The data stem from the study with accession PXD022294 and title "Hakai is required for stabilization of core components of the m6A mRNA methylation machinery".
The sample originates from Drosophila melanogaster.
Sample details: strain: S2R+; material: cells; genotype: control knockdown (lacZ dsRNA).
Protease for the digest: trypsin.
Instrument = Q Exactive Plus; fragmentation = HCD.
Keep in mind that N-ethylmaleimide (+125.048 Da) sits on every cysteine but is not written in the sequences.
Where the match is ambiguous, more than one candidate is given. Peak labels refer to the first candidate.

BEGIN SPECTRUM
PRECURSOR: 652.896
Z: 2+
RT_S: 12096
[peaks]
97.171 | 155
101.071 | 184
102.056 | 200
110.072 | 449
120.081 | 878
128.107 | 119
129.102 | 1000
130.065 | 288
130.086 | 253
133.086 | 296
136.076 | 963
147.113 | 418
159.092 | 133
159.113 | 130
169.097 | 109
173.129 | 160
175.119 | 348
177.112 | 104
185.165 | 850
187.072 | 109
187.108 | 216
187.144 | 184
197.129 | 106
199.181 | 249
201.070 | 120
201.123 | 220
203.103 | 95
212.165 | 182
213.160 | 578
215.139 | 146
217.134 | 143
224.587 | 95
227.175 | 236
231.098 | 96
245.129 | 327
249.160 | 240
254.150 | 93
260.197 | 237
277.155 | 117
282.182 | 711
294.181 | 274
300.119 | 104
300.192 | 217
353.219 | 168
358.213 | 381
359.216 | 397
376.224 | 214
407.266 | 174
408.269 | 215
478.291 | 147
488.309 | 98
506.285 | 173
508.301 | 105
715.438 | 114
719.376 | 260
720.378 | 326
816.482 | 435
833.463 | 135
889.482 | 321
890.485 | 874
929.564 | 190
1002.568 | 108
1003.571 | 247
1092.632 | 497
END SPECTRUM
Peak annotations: 147.113 (y(1)), 260.197 (y(2)), 488.309 (y(4)), 715.438 (y(6)), 816.482 (y(7)), 929.564 (y(8)), 1092.632 (y(9)), 213.160 (b(2)), 376.224 (b(3)), 129.102 (y(1)-H2O), 130.086 (y(1)-NH3), 358.213 (b(3)-H2O), 185.165 (a(2)), 136.076 (imm(Y))
Proposed sequence: LVYLTLNLDIK (firm, 99%)
PTMs: none
Elemental formula: C62H105N13O17
Bond coverage: 7 of 10
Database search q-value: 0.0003
Protein match: rRNA biogenesis protein RRP5 (Rrp5, Q9VC94)
Observed mass: 1303.777 Da
Order not fixed by the main ion series: L1-V2, L6-N7, L8-D9